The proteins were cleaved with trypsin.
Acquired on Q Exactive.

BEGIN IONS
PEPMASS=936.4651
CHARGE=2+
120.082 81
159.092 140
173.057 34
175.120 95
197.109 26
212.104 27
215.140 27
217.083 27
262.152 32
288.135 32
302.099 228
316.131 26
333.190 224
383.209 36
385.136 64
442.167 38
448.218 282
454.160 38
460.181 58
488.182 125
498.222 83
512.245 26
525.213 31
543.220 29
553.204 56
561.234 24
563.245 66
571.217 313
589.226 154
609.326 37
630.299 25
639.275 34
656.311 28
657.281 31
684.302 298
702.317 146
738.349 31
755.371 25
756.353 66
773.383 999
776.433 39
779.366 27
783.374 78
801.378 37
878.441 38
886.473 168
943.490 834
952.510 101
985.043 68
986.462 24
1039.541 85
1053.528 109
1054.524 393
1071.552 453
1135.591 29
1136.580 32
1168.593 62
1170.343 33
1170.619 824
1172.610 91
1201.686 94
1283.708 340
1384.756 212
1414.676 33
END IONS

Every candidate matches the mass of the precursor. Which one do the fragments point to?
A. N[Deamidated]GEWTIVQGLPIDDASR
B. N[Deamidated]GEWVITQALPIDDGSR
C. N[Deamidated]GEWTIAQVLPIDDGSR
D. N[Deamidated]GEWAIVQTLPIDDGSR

A fits best. Matches among the b and y ions: 19 for A, 10 for B, 10 for C and 6 for D.

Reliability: 99%
Ion assignments:
imm(W): 159.092
b(2): 173.057
y(1): 175.120
TI internal: 215.140
y(2): 262.152
WT internal: 288.135
b(3): 302.099
EW internal: 316.131
y(3): 333.190
y(4): 448.218
b(4): 488.182
a(5): 561.234
y(5): 563.245
b(5)-H2O: 571.217
b(5): 589.226
b(6)-H2O: 684.302
b(6): 702.317
y(7)-H2O: 755.371
y(7)-NH3: 756.353
y(7): 773.383
b(7)-H2O: 783.374
b(7): 801.378
y(8): 886.473
y(9): 943.490
b(9): 986.462
y(10)-H2O: 1053.528
y(10)-NH3: 1054.524
y(10): 1071.552
y(11): 1170.619
y(12): 1283.708
y(13): 1384.756